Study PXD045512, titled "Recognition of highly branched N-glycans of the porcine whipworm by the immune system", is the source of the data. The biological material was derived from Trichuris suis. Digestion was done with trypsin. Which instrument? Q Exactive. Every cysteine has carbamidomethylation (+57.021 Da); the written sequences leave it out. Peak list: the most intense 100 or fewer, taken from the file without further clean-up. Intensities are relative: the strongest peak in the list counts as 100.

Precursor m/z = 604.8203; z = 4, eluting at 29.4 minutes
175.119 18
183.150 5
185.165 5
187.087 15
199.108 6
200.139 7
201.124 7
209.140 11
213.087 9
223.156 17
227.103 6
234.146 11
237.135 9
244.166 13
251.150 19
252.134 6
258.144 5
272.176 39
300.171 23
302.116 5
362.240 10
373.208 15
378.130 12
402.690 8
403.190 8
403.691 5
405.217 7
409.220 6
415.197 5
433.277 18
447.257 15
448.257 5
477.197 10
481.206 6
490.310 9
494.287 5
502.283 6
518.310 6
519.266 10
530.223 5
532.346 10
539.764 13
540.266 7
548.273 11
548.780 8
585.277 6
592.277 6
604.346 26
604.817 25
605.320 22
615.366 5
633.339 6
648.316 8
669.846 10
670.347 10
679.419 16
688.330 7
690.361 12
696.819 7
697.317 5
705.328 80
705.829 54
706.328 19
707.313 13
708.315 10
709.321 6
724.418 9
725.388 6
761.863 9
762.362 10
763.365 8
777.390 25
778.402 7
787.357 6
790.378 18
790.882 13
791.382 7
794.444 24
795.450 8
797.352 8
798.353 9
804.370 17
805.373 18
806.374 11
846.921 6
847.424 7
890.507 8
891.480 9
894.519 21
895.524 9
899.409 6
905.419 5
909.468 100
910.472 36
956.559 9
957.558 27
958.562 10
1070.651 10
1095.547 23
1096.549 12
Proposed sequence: NKRPIDLGIPERDTYEALCR (confidence 90%)
Modified residues: only the fixed ones; Molecular formula: C103H170N32O33S; Calculated monoisotopic mass: 2415.2329 Da; Precursor mass error: +7.9 ppm; Protein: procollagen-proline 4-dioxygenase (M513_11518, A0A085LRK3); Residues: 279-298; Order not fixed by the main ion series: N1-D6, P10-E11, R12-D13, T14-Y15, A17-C19
Fragment annotation: y(1)+ (175.119); b(13)+++ (502.283); y(4)+ (519.266); y(9)++ (592.277); p++++ (604.817); b(16)+++ (633.339); y(5)+ (648.316); y(11)-NH3++ (696.819); y(11)-NH3++ isotope (697.317); y(11)++ (705.328); y(11)++ isotope (705.829); y(11)++ 2nd isotope (706.328); b(6)+ (724.418); y(12)++ (761.863); y(12)++ isotope (762.362); y(13)++ (790.378); y(13)++ isotope (790.882); y(13)++ 2nd isotope (791.382); b(14)-H2O++ (794.444); y(14)++ (846.921); y(14)++ isotope (847.424); b(8)+ (894.519); b(8)+ isotope (895.524)